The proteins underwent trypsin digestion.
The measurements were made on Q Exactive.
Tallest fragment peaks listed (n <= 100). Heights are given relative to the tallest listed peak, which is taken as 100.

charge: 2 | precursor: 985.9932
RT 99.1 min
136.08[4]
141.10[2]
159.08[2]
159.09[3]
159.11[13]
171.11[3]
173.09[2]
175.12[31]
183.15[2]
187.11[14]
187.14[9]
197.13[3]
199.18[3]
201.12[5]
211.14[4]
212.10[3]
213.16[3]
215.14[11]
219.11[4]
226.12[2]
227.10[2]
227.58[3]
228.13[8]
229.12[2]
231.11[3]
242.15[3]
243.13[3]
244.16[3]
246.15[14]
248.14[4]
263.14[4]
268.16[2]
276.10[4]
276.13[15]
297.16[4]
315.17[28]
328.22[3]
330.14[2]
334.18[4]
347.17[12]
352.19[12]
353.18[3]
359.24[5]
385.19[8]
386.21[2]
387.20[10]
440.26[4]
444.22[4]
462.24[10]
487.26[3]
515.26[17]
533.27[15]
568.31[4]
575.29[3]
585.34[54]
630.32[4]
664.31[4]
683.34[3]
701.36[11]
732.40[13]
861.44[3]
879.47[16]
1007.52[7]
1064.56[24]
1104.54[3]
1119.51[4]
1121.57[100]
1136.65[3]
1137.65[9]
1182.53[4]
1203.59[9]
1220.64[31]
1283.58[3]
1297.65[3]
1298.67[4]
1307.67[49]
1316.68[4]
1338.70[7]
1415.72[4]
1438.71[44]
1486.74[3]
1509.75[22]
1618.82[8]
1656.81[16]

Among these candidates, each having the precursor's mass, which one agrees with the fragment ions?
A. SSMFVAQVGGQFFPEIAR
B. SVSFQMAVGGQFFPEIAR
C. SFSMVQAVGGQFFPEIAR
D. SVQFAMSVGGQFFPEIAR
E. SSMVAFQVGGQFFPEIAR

Best fit: D

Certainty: high, 99%
Peaks accounted for:
  159.11 a2
  175.12 y1
  187.11 b2
  215.14 int. EI-CO
  219.11 int. FA
  227.10 int. PE
  228.13 int. VQ
  243.13 int. EI
  246.15 y2
  248.14 int. QF-CO
  276.13 int. QF
  297.16 b3-H2O
  315.17 b3
  347.17 int. QFA
  359.24 y3
  444.22 b4-H2O
  462.24 b4
  487.26 int. FPEI
  515.26 b5-H2O
  533.27 b5
  568.31 y5-NH3
  585.34 y5
  664.31 b6
  732.40 y6
  879.47 y7
  1007.52 y8
  1064.56 y9
  1104.54 y10-NH3
  1121.57 y10
  1220.64 y11
  1307.67 y12
  1438.71 y13
  1509.75 y14
  1656.81 y15